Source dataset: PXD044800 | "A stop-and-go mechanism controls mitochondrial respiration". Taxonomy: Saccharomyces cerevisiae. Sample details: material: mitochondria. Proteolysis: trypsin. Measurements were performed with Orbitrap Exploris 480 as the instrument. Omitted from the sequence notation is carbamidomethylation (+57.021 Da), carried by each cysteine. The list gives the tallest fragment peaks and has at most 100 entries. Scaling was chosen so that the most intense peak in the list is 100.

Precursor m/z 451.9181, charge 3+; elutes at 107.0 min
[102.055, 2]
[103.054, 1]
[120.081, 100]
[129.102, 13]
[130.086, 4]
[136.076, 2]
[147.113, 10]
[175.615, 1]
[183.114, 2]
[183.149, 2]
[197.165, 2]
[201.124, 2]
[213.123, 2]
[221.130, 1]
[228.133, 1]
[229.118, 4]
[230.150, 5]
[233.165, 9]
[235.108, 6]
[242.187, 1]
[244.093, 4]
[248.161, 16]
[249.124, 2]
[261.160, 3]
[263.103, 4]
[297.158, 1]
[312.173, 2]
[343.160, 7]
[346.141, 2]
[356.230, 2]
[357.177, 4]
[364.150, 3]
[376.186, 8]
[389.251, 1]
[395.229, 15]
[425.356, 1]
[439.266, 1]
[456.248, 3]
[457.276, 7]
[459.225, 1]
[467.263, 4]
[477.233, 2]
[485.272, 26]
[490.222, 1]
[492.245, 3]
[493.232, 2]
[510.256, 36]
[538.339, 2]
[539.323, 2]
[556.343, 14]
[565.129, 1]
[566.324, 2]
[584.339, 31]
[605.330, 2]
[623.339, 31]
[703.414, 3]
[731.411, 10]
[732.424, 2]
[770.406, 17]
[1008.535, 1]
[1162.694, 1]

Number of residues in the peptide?
Residue count: 12.

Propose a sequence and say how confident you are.
KLGGEVFIDFTK
ID confidence: 99%
Other possibilities: none in contention

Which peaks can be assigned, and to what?
immonium F	120.08
y4	510.26
y5	623.34
b6	584.34
b5	485.27
y6	770.41
y2	248.16
y3	395.23
a6	556.34
y1-H2O	129.10
y1	147.11
b7	731.41
int(FI-CO)	233.17
int(EVF)	376.19
int(GGEV)	343.16
a5	457.28
int(DF-CO)	235.11
y2-H2O	230.15
y1-NH3	130.09
int(EV)	229.12
int(DF)	263.10
int(GGE)	244.09
int(LGGE)	357.18
b5-H2O	467.26
int(DFT)	364.15
int(FI)	261.16
a7	703.41
y4-H2O	492.25
y4-NH3	493.23
b4	356.23
b6-H2O	566.32
int(IDFT)	477.23
immonium E	102.06
int(EV-CO)	201.12
int(FT)	249.12
int(DFT-H2O)	346.14
y5-H2O	605.33
y5++	312.17
int(FT-CO)	221.13
int(LGG)	228.13
b2	242.19